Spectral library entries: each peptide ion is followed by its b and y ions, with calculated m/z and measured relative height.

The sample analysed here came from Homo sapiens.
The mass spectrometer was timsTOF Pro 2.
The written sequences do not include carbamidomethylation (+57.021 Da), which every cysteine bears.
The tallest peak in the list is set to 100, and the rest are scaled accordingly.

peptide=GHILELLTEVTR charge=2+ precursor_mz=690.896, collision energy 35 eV
276.167 [19] y2
308.172 [56] b3
375.235 [14] y3
421.256 [28] b4
504.278 [39] y4
550.298 [58] b5
605.325 [42] y5
663.382 [34] b6
718.409 [80] y6
776.466 [12] b7
831.493 [58] y7
877.514 [24] b8
960.536 [59] y8
1006.557 [19] b9
1073.620 [100] y9
1105.625 [12] b10
1186.704 [27] y10

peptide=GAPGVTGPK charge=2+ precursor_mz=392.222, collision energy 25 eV
244.166 [8] y2
301.187 [9] y3
382.208 [6] b5
558.325 [5] y6
637.330 [10] b8
655.377 [100] y7
726.414 [6] y8

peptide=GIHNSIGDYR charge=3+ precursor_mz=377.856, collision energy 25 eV
308.172 [20] b3
338.182 [51] y2
422.215 [34] b4
453.209 [31] y3
509.247 [45] b5
510.231 [100] y4
710.347 [20] y6
824.390 [23] y7

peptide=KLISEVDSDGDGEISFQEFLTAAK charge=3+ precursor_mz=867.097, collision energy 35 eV
242.186 [39] b2
355.270 [44] b3
390.235 [84] y4
442.302 [18] b4
454.248 [15] y8^2+
503.319 [20] y5
527.782 [46] y9^2+
571.298 [29] y10^2+
571.345 [5] b5
580.278 [38] b11^2+
608.788 [29] b12^2+
627.840 [54] y11^2+
650.387 [33] y6
670.413 [35] b6
673.310 [100] b13^2+
692.361 [32] y12^2+
720.872 [43] y13^2+
729.852 [40] b14^2+
773.368 [24] b15^2+
778.386 [41] y14^2+
779.430 [52] y7
785.440 [15] b7
806.896 [29] y15^2+
846.902 [47] b16^2+
872.472 [24] b8
907.488 [88] y8
910.931 [44] b17^2+
965.439 [59] y18^2+
975.452 [34] b18^2+
987.499 [69] b9
1048.987 [13] b19^2+
1054.557 [50] y9
1105.529 [27] b20^2+
1123.011 [26] y21^2+
1141.589 [41] y10
1156.052 [49] b21^2+
1159.548 [32] b11
1179.553 [31] y22^2+
1216.569 [24] b12
1254.673 [5] y11
1345.612 [39] b13
1440.737 [24] y13
1458.696 [5] b14
1545.728 [14] b15
1692.796 [14] b16

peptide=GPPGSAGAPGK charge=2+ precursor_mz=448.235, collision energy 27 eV
301.187 [42] y3
372.224 [10] y4
429.246 [78] y5
467.225 [49] b6
500.283 [16] y6
524.246 [22] b7
587.315 [35] y7
595.283 [24] b8
644.336 [28] y8
692.336 [44] b9
741.389 [100] y9

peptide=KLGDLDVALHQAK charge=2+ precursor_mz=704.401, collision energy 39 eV
242.186 [35] b2
346.208 [36] y3
414.235 [68] b4
483.267 [95] y4
527.319 [44] b5
596.352 [34] y5
642.346 [28] b6
667.389 [65] y6
741.414 [24] b7
766.457 [87] y7
812.451 [29] b8
881.484 [21] y8
925.535 [81] b9
994.568 [32] y9
1062.594 [100] b10
1109.595 [31] y10
1166.616 [80] y11
1190.653 [24] b11
1279.700 [21] y12

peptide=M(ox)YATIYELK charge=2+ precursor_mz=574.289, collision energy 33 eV
260.197 [26] y2
311.106 [26] b2
382.143 [100] b3
389.239 [16] y3
483.191 [22] b4
552.303 [32] y4
596.275 [7] b5
665.387 [17] y5
759.338 [10] b6
766.435 [35] y6
837.472 [42] y7
1000.535 [13] y8

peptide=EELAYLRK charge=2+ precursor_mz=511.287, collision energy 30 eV
259.092 [41] b2
372.177 [46] b3
416.298 [94] y3
443.214 [72] b4
579.361 [100] y4
650.398 [88] y5
763.482 [61] y6
892.525 [62] y7

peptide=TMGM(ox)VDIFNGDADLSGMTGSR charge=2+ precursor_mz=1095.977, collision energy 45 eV
319.172 [65] y3
420.220 [71] y4
437.152 [60] b4
536.221 [50] b5
551.261 [81] y5
608.282 [41] y6
651.248 [9] b6
695.314 [33] y7
764.332 [100] b7
808.398 [55] y8
911.400 [35] b8
923.425 [31] y9
994.462 [43] y10
1025.443 [66] b9
1082.464 [58] b10
1109.489 [58] y11
1166.511 [22] y12
1427.622 [22] y14

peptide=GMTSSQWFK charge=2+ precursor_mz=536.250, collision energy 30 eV
290.117 [8] b3
294.181 [1] y2
377.149 [8] b4
480.261 [23] y3
592.240 [6] b6
608.319 [3] y4
695.351 [37] y5
778.319 [18] b7
782.383 [54] y6
883.431 [100] y7
925.387 [1] b8

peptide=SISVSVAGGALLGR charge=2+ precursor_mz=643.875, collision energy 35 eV
288.155 [10] b3
345.224 [16] y3
387.224 [11] b4
458.309 [13] y4
474.256 [12] b5
529.346 [15] y5
573.324 [13] b6
586.367 [19] y6
643.389 [80] y7
644.361 [11] b7
714.426 [100] y8
813.494 [29] y9
829.441 [12] b10
900.526 [70] y10
999.595 [21] y11
1086.627 [10] y12
1112.631 [3] b13

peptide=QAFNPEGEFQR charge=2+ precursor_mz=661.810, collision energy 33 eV
303.178 [67] y2
347.171 [82] b3
450.246 [41] y3
461.214 [32] b4
579.289 [12] y4
636.310 [100] y5
765.353 [41] y6
862.405 [60] y7
873.374 [51] b8
976.448 [75] y8
1123.517 [39] y9
1194.554 [30] y10

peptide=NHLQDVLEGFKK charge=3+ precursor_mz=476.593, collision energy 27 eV
252.109 [34] b2
275.208 [31] y2
304.643 [18] b5^2+
361.216 [45] y6^2+
365.193 [30] b3
422.276 [21] y3
479.298 [35] y4
493.252 [29] b4
608.279 [100] b5
608.340 [52] y5
707.347 [80] b6
721.424 [42] y6
820.431 [24] b7
820.493 [17] y7
935.520 [19] y8
949.474 [18] b8

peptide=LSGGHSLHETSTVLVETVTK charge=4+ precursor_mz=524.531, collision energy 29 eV
248.160 [45] y2
347.229 [57] y3
448.277 [16] y4
452.225 [76] b5
459.725 [43] b9^2+
510.249 [67] b10^2+
539.257 [73] b6
553.765 [87] b11^2+
577.319 [86] y5
604.289 [58] b12^2+
652.341 [26] b7
653.823 [47] b13^2+
676.388 [100] y6
710.365 [30] b14^2+
789.400 [28] b8
789.472 [55] y7
888.540 [53] y8
918.443 [36] b9
1306.639 [28] b13